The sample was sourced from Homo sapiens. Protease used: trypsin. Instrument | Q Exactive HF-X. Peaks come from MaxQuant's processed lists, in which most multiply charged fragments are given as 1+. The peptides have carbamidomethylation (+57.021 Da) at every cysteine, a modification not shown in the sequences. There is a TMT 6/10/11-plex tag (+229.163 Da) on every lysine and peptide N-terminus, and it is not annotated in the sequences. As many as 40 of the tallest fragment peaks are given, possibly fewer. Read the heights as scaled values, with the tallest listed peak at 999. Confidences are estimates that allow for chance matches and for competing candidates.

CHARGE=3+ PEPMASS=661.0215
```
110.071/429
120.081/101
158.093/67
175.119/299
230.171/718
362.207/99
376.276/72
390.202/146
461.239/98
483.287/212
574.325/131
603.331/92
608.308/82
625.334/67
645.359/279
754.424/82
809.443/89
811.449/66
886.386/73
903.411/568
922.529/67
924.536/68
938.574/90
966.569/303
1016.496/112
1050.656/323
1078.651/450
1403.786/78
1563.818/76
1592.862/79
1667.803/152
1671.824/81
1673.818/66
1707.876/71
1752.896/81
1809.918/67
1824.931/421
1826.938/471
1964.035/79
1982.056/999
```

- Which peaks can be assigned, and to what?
  y1+ (175.119), y8+ (903.411), y9+ (1016.496), b1+ (390.202), b2+ (461.239), b3+ (608.308), b4++ (483.287), b5+ (1078.651), b8+ (1403.786), b9+ (1563.818), b11+ (1707.876), y1-NH3+ (158.093), y8-NH3+ (886.386), a1+ (362.207), a5+ (1050.656), immonium F (120.081), whole tag (230.171)

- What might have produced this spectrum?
  CAFKIPNNCSGVR
Conf.: near certain, 99%

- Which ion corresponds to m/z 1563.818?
  m/z 1563.818 is identified as b9+, representing the first 9 residues (CAFKIPNNC), charge 1+.